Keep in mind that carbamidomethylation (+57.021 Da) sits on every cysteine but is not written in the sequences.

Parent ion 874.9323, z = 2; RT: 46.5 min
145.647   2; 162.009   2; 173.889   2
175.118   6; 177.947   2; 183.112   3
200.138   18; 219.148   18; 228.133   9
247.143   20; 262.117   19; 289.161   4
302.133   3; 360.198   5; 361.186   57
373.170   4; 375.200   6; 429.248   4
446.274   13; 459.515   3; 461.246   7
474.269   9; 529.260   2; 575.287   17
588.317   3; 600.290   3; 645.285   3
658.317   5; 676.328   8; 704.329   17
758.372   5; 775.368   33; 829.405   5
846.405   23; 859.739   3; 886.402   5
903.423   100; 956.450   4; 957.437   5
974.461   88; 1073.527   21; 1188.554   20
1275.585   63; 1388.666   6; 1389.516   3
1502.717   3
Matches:
* VFNISDVAGAAENTANR - very high
Chemical formula: C73H117N23O27; Theoretical neutral mass: 1747.8489 Da; Precursor mass error: +0.6 ppm; Share of listed intensity explained: 95%; Bonds covered: 15 of 16; Protein match: Tuberculin related peptide (MSMEG_0834, A0QQQ0); Observed mass: 1747.850 Da; Order not shown by the fragments: V1-F2
Explained peaks:
* 175.12 = y1
* 289.16 = y2
* 360.20 = y3
* 461.25 = y4
* 575.29 = y5
* 704.33 = y6
* 775.37 = y7
* 846.41 = y8
* 903.42 = y9
* 974.46 = y10
* 1073.53 = y11
* 1188.55 = y12
* 1275.59 = y13
* 1388.67 = y14
* 1502.72 = y15
* 247.14 = b2
* 361.19 = b3
* 474.27 = b4
* 676.33 = b6
* 886.40 = y9-17
* 956.45 = y10-18
* 957.44 = y10-17
* 658.32 = b6-18
* 758.37 = b7-17
* 829.41 = b8-17
* 219.15 = a2
* 446.27 = a4
* 200.14 = int. NI-28
* 228.13 = int. NI
* 262.12 = int. FN
* 302.13 = int. SDV
* 373.17 = int. SDVA
* 375.20 = int. FNI

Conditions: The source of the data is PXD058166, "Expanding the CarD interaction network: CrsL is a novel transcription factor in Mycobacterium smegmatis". Taxon: Mycolicibacterium smegmatis. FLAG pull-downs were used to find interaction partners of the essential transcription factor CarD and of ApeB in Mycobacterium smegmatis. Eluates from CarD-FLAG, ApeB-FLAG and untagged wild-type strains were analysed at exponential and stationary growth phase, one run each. Recorded for this sample: material: cells; genotype: CarD-FLAG; treatment: anhydrotetracycline induction; dose: 1 ng/mL anhydrotetracycline; time: stationary phase (24 h); medium: Middlebrook 7H9 with 0.2% glycerol and 0.05% Tween 80; extract: anti-FLAG immunoprecipitation eluate. Cleaved with trypsin. Recorded with HCD fragmentation (instrument: Orbitrap Fusion Lumos).